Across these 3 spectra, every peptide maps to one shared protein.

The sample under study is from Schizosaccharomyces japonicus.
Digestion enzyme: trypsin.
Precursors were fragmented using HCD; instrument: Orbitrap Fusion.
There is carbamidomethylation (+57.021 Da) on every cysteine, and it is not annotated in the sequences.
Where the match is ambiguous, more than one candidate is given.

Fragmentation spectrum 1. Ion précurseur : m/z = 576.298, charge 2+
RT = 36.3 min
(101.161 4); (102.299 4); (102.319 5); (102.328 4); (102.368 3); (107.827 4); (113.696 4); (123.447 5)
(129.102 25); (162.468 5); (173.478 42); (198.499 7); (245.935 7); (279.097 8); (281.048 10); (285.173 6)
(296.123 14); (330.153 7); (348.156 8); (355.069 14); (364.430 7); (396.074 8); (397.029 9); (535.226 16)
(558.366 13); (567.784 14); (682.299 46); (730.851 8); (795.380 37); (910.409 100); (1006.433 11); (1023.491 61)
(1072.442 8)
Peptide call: KLDLFECAR (99%)
Peaks accounted for:
* 910.41 = y7
* 1023.49 = y8
* 682.30 = y5
* 795.38 = y6
* 535.23 = y4
* 567.78 = precursor-NH3(2+)

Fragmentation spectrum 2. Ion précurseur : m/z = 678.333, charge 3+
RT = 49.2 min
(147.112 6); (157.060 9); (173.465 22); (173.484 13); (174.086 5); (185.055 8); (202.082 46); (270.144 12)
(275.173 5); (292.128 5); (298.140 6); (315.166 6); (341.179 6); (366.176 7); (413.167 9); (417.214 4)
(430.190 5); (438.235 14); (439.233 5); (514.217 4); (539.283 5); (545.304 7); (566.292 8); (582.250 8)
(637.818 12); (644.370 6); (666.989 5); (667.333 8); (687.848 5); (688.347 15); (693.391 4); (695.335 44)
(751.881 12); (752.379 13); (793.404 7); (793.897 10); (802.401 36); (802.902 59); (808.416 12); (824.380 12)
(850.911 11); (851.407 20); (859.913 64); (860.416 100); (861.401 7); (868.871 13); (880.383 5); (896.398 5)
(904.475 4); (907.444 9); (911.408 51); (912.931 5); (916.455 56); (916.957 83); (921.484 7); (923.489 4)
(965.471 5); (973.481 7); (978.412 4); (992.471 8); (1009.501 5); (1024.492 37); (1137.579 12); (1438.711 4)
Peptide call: SNLDTLDHLLSEEQYQK (99%)
Peaks accounted for:
* 860.42 = y14(2+)+i
* 916.96 = y15(2+)+i
* 859.91 = y14(2+)
* 802.90 = y13(2+)+i
* 916.46 = y15(2+)
* 911.41 = y7
* 202.08 = b2
* 695.34 = y5
* 1024.49 = y8
* 802.40 = y13(2+)
* 851.41 = y14-NH3(2+)
* 438.24 = y3
* 752.38 = y12(2+)+i
* 824.38 = y6
* 1137.58 = y9
* 751.88 = y12(2+)
* 637.82 = y10(2+)
* 850.91 = y14-H2O(2+)
* 793.90 = y13-NH3(2+)
* 907.44 = y15-H2O(2+)
* 413.17 = b4-NH3
* 185.06 = b2-NH3
* 566.29 = y4
* 992.47 = b9-NH3
* 366.18 = internal LDH
* 973.48 = y16(2+)
* 793.40 = y13-H2O(2+)
* 315.17 = b3
* 298.14 = b3-NH3
* 147.11 = y1
* 896.40 = b8
* 292.13 = internal QY
* 1009.50 = b9
* 430.19 = b4
* 174.09 = a2
* 275.17 = y2
* 514.22 = b5-NH3

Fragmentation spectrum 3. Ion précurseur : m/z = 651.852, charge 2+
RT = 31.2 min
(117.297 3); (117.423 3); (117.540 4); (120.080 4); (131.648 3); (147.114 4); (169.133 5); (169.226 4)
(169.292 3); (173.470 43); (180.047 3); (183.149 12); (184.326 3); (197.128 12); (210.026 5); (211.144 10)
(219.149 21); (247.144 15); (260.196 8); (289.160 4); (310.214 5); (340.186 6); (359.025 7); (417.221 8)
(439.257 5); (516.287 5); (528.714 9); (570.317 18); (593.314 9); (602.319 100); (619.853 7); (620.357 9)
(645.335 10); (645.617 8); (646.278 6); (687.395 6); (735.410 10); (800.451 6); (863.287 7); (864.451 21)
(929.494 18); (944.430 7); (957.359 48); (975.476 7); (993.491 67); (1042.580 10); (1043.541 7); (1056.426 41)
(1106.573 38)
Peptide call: VPIEETM[+15.9949]QVLK (99%)
Peaks accounted for:
* 602.32 = y10(2+)
* 993.49 = y8
* 1106.57 = y9
* 864.45 = y7
* 570.32 = y10-CH4SO(2+)
* 929.49 = y8-CH4SO
* 197.13 = b2
* 183.15 = internal PI-CO
* 1042.58 = y9-CH4SO
* 211.14 = internal PI
* 735.41 = y6
* 593.31 = y10-H2O(2+)
* 620.36 = precursor-CH4SO(2+)+i
* 260.20 = y2
* 619.85 = precursor-CH4SO(2+)
* 944.43 = b8
* 975.48 = y8-H2O
* 340.19 = internal PIE
* 800.45 = y7-CH4SO
* 439.26 = b4
* 169.13 = a2
* 310.21 = b3
* 147.11 = y1

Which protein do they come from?
Pyridoxal reductase (SJAG_01543, B6JY84).

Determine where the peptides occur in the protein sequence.
KLDLFECAR (118-126), VPIEETMQVLK (131-141), SNLDTLDHLLSEEQYQK (293-309).

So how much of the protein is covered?
The sequence coverage is 37 of 334 residues, equal to 11%.